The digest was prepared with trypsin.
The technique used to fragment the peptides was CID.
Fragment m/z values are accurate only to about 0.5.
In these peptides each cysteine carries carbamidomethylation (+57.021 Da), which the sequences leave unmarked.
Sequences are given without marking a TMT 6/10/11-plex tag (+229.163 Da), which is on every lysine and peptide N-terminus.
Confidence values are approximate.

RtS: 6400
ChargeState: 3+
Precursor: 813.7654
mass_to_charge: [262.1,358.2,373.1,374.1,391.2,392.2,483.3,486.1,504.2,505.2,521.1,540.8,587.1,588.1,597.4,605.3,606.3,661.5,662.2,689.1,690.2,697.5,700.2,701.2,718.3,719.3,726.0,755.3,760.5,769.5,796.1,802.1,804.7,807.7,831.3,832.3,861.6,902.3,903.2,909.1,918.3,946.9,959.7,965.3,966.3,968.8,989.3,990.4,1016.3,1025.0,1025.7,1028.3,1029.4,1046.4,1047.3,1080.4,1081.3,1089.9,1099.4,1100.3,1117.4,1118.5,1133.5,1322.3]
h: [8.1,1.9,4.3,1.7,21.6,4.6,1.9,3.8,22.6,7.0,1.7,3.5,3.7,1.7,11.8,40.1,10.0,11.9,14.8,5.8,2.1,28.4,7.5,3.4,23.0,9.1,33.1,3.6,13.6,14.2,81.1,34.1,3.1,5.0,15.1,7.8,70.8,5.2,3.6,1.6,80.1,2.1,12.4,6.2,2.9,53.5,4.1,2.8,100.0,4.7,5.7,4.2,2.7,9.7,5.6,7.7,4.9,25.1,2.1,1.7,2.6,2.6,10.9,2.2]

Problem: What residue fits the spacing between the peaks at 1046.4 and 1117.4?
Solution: Peak-to-peak difference 71.0; matches alanine (A), residue mass 71.0.

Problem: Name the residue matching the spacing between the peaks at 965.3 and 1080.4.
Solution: The spacing of 115.1 matches aspartate (D), whose residue mass is 115.0.

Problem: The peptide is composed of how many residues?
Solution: 21 residues.

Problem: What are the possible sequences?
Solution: SGDTVLYDLEAGSALLTLESR [0.99]

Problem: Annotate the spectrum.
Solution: 262.1: y2 | 391.2: y3 | 504.2: y4 | 605.3: y5 | 718.3: y6 | 831.3: y7 | 902.3: y8 | 989.3: y9 | 1046.4: y10 | 1117.4: y11 | 802.1: b6 | 965.3: b7 | 1080.4: b8 | 597.4: b9^2+ | 662.2: b10^2+ | 697.5: b11^2+ | 726.0: b12^2+ | 769.5: b13^2+ | 804.7: b14^2+ | 861.6: b15^2+ | 918.3: b16^2+ | 968.8: b17^2+ | 1089.9: b19^2+ | 1133.5: b20^2+ | 373.1: y3-H2O | 486.1: y4-H2O | 587.1: y5-H2O | 700.2: y6-H2O | 760.5: b13-H2O^2+ | 796.1: b14-H2O^2+ | 959.7: b17-H2O^2+ | 1016.3: b18-H2O^2+ | 807.7: precursor-H2O^3+ | 392.2: y3 isotope | 505.2: y4 isotope | 588.1: y5-H2O isotope | 606.3: y5 isotope | 719.3: y6 isotope | 832.3: y7 isotope | 903.2: y8 isotope | 966.3: b7 isotope | 990.4: y9 isotope | 1047.3: y10 isotope | 1081.3: b8 isotope

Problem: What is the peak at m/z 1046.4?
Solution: You are looking at y10 at m/z 1046.4, which corresponds to the last 10 residues (GSALLTLESR), charge 1+.

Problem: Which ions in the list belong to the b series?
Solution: b6, b7, b8, b9, b10, b11, b12, b13, b14, b15, b16, b17, b19 and b20.

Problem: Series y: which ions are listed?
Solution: y2, y3, y4, y5, y6, y7, y8, y9, y10 and y11.

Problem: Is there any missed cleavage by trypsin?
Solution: Missed sites: 0.